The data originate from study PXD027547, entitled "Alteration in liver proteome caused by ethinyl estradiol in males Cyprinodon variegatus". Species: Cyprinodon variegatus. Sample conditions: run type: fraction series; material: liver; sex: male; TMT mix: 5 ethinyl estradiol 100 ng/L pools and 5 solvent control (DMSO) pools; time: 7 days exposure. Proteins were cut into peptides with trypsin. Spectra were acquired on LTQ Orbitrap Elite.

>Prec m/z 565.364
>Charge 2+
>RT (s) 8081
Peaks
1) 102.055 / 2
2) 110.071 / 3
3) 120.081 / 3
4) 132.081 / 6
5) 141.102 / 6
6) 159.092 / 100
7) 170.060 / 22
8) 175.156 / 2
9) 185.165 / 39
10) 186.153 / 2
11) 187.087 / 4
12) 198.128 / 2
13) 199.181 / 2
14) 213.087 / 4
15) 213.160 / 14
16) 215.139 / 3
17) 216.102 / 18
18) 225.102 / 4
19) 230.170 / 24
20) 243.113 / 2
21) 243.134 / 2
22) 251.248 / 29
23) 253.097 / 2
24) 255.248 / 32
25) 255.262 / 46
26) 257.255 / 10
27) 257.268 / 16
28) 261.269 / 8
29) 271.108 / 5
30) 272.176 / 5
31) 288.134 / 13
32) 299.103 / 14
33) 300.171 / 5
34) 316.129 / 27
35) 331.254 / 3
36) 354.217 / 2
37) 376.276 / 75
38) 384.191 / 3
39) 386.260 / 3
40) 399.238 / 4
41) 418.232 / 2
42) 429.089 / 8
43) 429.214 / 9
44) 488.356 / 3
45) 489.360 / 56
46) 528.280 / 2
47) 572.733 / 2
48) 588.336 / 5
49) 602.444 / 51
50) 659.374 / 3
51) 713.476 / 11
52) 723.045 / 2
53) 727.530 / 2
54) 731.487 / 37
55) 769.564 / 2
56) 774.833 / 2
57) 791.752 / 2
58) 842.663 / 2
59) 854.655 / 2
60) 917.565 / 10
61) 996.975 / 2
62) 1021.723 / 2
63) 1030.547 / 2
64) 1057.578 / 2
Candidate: VIWELIK[+229.1629] - very high
PTMs: a TMT 6/10/11-plex tag on K7
Elemental formula: C53[13C]4H93N10[15N]O12
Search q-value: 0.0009
From protein: Isocitrate dehydrogenase [NADP] (A0A3Q2C9H4)
Fragment matches:
376.276  y1
489.360  y2
602.444  y3
731.487  y4
917.565  y5
213.160  b2
399.238  b3
528.280  b4
713.476  y4-H2O
185.165  a2
215.139  int(EL-CO)
243.134  int(EL)
272.176  int(IW-CO)
288.134  int(WE-CO)
300.171  int(IW)
316.129  int(WE)
429.214  int(IWE)
102.055  imm(E)
159.092  imm(W)
230.170  whole tag